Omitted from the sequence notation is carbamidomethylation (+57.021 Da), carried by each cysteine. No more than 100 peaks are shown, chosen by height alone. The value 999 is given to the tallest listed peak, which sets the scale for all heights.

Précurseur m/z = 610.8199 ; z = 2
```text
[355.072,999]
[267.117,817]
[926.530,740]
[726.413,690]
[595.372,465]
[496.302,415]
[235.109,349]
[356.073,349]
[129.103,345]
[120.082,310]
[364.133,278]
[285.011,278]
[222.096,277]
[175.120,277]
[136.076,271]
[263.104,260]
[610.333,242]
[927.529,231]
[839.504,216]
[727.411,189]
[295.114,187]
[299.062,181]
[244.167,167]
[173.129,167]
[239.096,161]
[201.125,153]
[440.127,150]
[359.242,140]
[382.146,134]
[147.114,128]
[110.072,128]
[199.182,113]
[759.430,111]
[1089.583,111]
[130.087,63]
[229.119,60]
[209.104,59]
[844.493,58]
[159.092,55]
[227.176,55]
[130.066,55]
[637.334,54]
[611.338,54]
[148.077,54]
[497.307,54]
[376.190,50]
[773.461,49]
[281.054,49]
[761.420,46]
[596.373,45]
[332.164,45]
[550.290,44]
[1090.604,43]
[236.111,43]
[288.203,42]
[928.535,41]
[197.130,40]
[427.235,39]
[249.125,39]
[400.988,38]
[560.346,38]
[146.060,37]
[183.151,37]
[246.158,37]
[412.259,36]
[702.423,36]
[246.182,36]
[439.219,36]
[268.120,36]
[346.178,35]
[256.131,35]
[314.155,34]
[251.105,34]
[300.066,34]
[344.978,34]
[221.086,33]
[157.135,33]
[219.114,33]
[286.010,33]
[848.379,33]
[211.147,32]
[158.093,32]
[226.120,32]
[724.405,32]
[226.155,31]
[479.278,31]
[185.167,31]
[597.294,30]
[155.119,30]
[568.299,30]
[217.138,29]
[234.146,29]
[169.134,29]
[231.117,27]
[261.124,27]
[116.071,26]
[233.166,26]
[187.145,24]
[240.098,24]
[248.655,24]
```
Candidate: MYSIMVHALR - 99%
Modified residues: none
Elemental formula: C54H89N15O13S2
Calculated monoisotopic mass: 1219.6206 Da
Mass error: +3.8 ppm
Share of listed intensity explained: 48%
Bonds covered: 8 of 9
Species: Homo sapiens
Peak annotations:
m/z 175.120: y1
m/z 288.203: y2
m/z 359.242: y3
m/z 496.302: y4
m/z 595.372: y5
m/z 726.413: y6
m/z 839.504: y7
m/z 926.530: y8
m/z 295.114: b2
m/z 382.146: b3
m/z 158.093: y1-NH3
m/z 479.278: y4-NH3
m/z 364.133: b3-H2O
m/z 267.117: a2
m/z 173.129: internal-SI-CO
m/z 201.125: internal-SI
m/z 209.104: internal-HA
m/z 231.117: internal-MV
m/z 251.105: internal-YS
m/z 314.155: internal-SIM-H2O
m/z 332.164: internal-SIM
m/z 110.072: imm. H
m/z 136.076: imm. Y
m/z 268.120: a2 13C
m/z 497.307: y4 13C
m/z 596.373: y5 13C
m/z 727.411: y6 13C
m/z 927.529: y8 13C
m/z 928.535: y8 13C2

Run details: The sample was obtained from Homo sapiens. For these spectra the fragmentation method was HCD.